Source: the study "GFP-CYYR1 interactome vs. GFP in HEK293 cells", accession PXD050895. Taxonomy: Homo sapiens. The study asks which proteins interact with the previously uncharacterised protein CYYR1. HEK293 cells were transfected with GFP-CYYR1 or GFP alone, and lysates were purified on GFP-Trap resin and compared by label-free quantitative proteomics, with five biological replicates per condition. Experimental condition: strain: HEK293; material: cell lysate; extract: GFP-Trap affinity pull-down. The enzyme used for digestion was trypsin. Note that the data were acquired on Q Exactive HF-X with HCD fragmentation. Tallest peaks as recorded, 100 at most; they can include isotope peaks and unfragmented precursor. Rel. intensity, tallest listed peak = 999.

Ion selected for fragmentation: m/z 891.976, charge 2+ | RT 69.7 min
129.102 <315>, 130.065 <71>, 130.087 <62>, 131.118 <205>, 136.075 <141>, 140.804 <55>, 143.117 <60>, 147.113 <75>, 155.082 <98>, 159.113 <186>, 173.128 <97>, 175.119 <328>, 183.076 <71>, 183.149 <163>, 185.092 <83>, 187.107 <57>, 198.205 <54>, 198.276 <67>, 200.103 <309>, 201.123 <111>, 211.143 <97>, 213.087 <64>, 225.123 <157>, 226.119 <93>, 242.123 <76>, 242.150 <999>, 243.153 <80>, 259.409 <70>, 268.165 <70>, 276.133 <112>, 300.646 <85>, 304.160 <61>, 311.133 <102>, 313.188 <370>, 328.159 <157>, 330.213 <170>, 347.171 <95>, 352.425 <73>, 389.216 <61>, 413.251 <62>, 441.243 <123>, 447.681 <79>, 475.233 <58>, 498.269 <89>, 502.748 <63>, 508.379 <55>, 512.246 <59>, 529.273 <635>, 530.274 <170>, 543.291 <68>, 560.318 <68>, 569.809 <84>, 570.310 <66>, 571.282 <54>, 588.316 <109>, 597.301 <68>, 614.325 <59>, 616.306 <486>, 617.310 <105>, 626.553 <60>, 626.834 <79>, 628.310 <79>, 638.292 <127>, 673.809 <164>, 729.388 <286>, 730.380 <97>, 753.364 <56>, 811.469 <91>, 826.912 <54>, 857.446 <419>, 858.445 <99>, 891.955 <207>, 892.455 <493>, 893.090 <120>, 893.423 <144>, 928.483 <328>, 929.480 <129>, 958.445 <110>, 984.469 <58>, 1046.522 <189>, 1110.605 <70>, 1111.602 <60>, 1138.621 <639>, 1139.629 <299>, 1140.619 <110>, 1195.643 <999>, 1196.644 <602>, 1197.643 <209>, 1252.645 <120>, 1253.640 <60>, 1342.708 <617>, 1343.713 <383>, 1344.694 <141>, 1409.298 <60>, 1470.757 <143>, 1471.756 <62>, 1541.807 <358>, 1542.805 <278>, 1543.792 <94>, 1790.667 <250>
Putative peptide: IQAQFGPLAQLSPQER [99%]
Elemental formula: C79H127N23O24; Calculated mass: 1781.9424 Da; Intensity explained: 67%; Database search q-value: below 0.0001; From protein: Signal transducer and activator of transcription 5B (STAT5B, P51692); Location: 182-197; Species: Homo sapiens; Residues whose order the peaks leave open: I1-Q2, P7-L8, P13-Q14
Fragment ions: 175.12 y1 +R, 304.16 y2 +E, 529.27 y4 +PQ, 616.31 y5 +S, 729.39 y6 +L, 857.45 y7 +Q, 928.48 y8 +A, 1138.62 y10 +PL, 569.81 y10²⁺, 1195.64 y11 +G, 1342.71 y12 +F, 1470.76 y13 +Q, 1541.81 y14 +A, 242.15 b2 +IQ, 313.19 b3 +A, 441.24 b4 +Q, 588.32 b5 +F, 512.25 y4-NH3, 225.12 b2-NH3, 571.28 b5-NH3, 628.31 b6-NH3, 413.25 a4, 560.32 a5, 155.08 GP internal, 173.13 LS-CO internal, 183.15 PL-CO internal, 185.09 SP internal, 200.10 QA internal, 201.12 LS internal, 211.14 PL internal, 226.12 PQ internal, 268.17 GPL internal, 276.13 QF internal, 328.16 QAQ internal, 347.17 AQF internal, 243.15 b2 iso1, 530.27 y4 iso1, 570.31 y10²⁺ iso1, 617.31 y5 iso1, 858.45 y7 iso1, 929.48 y8 iso1, 1139.63 y10 iso1, 1196.64 y11 iso1, 1197.64 y11 iso2, 1343.71 y12 iso1, 1471.76 y13 iso1, 1542.81 y14 iso1